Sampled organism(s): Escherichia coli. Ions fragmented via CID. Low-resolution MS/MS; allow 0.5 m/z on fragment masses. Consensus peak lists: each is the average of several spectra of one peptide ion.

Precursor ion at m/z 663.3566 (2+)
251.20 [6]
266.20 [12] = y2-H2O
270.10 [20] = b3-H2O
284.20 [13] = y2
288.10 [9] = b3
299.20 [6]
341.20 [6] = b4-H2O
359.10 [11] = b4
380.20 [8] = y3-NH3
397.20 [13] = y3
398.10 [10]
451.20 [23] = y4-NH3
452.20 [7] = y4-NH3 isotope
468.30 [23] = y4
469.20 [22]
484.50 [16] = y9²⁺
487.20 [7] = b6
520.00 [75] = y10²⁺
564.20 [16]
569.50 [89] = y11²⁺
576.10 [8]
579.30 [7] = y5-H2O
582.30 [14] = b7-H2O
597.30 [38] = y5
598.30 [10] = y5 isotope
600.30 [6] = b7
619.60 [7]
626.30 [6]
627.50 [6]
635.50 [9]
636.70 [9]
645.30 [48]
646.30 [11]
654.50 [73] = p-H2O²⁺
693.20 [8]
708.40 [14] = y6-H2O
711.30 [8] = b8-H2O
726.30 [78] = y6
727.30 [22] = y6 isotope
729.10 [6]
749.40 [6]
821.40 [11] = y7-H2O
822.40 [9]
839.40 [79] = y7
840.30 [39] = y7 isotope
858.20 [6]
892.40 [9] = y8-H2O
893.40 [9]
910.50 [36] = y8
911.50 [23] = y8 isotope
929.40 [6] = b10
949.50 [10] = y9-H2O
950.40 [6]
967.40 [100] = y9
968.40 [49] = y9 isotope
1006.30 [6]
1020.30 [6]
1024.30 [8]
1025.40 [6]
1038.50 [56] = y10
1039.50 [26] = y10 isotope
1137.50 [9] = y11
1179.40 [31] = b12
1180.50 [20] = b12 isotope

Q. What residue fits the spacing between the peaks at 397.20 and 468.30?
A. The peaks are 71.10 apart, matching alanine (A) with residue mass 71.04.

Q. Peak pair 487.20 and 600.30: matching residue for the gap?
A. The distance between the peaks is 113.10, which fits the residue mass of leucine or isoleucine (L/I), 113.08.

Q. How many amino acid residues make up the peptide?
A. 13 residues in total.

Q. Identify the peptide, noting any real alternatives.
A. STVAGALEEALHK (confidence 99%)

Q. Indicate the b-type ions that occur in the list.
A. b3, b4, b6, b7, b10 and b12.

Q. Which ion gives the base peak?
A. m/z 967.40 is labelled y9, which refers to the last 9 residues (GALEEALHK), charge 1+.